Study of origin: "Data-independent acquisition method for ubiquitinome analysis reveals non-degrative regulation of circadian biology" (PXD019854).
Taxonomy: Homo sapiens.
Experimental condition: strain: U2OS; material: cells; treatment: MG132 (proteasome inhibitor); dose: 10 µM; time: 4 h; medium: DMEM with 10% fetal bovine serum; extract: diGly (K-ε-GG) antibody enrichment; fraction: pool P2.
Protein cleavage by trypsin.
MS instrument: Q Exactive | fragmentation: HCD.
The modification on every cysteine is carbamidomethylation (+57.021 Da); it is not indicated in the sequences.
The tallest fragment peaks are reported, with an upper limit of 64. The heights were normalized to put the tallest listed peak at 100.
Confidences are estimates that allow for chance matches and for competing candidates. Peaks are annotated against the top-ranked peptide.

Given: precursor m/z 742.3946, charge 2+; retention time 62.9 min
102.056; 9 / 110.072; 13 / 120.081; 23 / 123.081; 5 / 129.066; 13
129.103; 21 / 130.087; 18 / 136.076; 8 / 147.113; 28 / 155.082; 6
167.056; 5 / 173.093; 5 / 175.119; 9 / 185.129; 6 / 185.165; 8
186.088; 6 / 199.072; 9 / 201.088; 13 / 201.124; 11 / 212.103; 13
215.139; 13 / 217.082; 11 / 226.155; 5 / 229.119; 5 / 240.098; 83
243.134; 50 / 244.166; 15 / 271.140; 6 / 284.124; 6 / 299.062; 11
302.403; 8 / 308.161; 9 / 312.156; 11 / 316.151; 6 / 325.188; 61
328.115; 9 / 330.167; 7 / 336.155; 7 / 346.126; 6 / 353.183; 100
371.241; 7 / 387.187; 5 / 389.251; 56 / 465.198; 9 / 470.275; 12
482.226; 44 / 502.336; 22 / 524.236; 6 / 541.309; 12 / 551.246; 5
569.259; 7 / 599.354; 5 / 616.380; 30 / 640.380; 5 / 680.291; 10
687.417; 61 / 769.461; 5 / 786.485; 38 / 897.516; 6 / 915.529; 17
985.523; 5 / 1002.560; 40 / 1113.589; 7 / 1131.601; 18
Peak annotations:
147.113 → y(1) +K
389.251 → y(2) +K[GG]
502.336 → y(3) +L
616.380 → y(4) +N
687.417 → y(5) +A
786.485 → y(6) +V
915.529 → y(7) +E
1002.560 → y(8) +S
1131.601 → y(9) +E
240.098 → b(2) +[Gln->pyro-Glu]-QQ
353.183 → b(3) +I
482.226 → b(4) +E
569.259 → b(5) +S
129.103 → y(1)-H2O
130.087 → y(1)-NH3
371.241 → y(2)-H2O
599.354 → y(4)-NH3
769.461 → y(6)-NH3
897.516 → y(7)-H2O
1113.589 → y(9)-H2O
336.155 → b(3)-NH3
465.198 → b(4)-NH3
551.246 → b(5)-H2O
680.291 → b(6)-H2O
212.103 → a(2)
325.188 → a(3)
186.088 → int. AN
199.072 → int. ES-H2O
201.124 → int. EV-CO
215.139 → int. IE-CO
217.082 → int. ES
229.119 → int. EV
243.134 → int. IE
312.156 → int. IES-H2O
316.151 → int. SEV
328.115 → int. ESE-H2O
330.167 → int. IES
346.126 → int. ESE
387.187 → int. SEVA
470.275 → int. NLK[GG]
541.309 → int. ANLK[GG]
102.056 → E immonium
Likeliest peptide: [Gln->pyro-Glu]-QQIESEVANLK[GG]K
Reliability: 0.99
Modifications: cyclisation to pyroglutamate on the N-terminus and a diglycine remnant of ubiquitin on K11 | Calculated mass: 1482.7678 Da | Precursor error: +4.6 ppm | Matched intensity: 83% | Bond coverage: 10 of 11 | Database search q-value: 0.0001 | Protein match: COP9 signalosome complex subunit 7a (COPS7A, Q9UBW8) | Order taken from the database: Q1-Q2